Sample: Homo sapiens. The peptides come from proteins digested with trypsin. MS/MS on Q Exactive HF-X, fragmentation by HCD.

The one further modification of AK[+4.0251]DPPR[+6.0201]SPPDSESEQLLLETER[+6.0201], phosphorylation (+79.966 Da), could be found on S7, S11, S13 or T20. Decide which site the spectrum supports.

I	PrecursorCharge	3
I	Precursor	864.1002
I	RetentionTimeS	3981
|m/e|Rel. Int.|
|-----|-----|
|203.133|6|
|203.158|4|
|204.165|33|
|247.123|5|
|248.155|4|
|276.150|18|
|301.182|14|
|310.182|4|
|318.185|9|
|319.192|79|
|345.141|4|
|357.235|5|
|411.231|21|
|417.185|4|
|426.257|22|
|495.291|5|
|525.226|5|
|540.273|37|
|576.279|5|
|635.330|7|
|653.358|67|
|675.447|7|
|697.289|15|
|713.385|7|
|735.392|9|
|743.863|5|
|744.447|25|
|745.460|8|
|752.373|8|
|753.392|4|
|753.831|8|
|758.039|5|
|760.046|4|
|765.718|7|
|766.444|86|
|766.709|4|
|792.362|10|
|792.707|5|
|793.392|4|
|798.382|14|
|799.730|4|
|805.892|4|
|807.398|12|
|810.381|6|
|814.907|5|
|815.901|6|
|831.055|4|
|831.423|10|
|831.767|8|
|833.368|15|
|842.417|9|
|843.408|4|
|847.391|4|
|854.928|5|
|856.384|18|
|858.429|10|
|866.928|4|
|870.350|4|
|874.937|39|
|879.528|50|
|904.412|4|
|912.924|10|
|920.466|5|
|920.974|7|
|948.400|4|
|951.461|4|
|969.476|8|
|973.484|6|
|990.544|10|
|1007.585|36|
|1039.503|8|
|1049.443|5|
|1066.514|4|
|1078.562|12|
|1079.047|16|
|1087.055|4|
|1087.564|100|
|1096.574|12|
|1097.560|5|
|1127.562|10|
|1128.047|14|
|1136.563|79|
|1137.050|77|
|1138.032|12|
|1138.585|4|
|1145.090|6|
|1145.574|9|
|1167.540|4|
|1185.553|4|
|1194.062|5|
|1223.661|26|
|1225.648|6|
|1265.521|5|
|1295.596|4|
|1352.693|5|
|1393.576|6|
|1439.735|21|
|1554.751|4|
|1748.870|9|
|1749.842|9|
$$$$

Putting the modification on S7 matches y15^2 at 874.937, y12 at 1439.735 and y15 at 1748.870; putting it on S11 does not. S7, not S13, is consistent with y15^2 at 874.937, y10 at 1223.661 and y12 at 1439.735. Take y5 at 653.358, y6 at 766.444 and y7 at 879.528: this evidence fits S7 and not T20. The site of modification is S7; the peptide is AK[+4.0251]DPPR[+6.0201]S[+79.9663]PPDSESEQLLLETER[+6.0201].

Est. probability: 99%
Fragment assignments:
- 204.17: b2
- 248.16: internal K[+4.0251]D
- 301.18: b3-H2O
- 310.18: y2
- 319.19: b3
- 345.14: internal SEQ
- 357.24: internal PPR[+6.0201]
- 411.23: y3
- 495.29: b5-H2O
- 540.27: y4
- 576.28: b10^2
- 635.33: b12-H3PO4^2
- 653.36: y5
- 744.45: b7-H3PO4
- 758.04: y19^3
- 766.44: y6
- 792.36: b14^2
- 807.40: b15-H3PO4^2
- 842.42: b7
- 856.38: b15^2
- 858.43: parent-NH3^3
- 874.94: y15^2
- 879.53: y7
- 904.41: b16-NH3^2
- 912.92: b16^2
- 969.48: b17^2
- 1007.59: y8
- 1039.50: y17^2
- 1087.56: y19-H3PO4^2
- 1128.05: y19-NH3^2
- 1136.56: y19^2
- 1145.09: y20-H3PO4^2
- 1185.55: y20-NH3^2
- 1194.06: y20^2
- 1223.66: y10
- 1352.69: y11
- 1439.74: y12
- 1554.75: y13
- 1748.87: y15